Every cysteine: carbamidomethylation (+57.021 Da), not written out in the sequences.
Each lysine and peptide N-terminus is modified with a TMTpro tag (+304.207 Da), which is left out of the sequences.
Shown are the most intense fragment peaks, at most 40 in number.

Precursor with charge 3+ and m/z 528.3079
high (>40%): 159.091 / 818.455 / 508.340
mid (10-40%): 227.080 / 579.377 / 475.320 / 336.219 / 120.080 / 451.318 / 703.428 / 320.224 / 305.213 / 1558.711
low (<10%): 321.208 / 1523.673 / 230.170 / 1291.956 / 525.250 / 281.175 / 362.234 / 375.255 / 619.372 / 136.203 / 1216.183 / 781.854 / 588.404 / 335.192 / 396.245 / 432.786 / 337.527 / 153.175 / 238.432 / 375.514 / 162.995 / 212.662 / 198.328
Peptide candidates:
1. GLLDDWAGK, probability 99%
Molecular formula: C60[13C]14H117N13[15N]4O20; Calculated mass: 1581.9012 Da; Precursor error: +0.4 ppm; Matched intensity: 57%; Bond coverage: 8 of 8; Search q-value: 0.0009; Protein: Microtubule-actin cross-linking factor 1 (Macf1, D3ZHV2); Position in protein: 2304-2312; Neutral mass: 1581.902 Da; Residues the ladder does not order: none
Fragment annotation: 159.091 [Imm-W] | 305.213 [tag ion] | 362.234 [b_1] | 451.318 [y_1] | 475.320 [b_2] | 508.340 [y_2] | 579.377 [y_3] | 588.404 [b_3] | 703.428 [b_4] | 818.455 [b_5]

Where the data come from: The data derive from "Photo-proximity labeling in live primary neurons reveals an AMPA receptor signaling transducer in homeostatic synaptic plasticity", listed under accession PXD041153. organism=Rattus norvegicus. Sample details: material: primary neurons. Cleavage enzyme: trypsin. The instrument used was Orbitrap Exploris 480. The software merged each recognised isotope cluster into one peak at charge 1.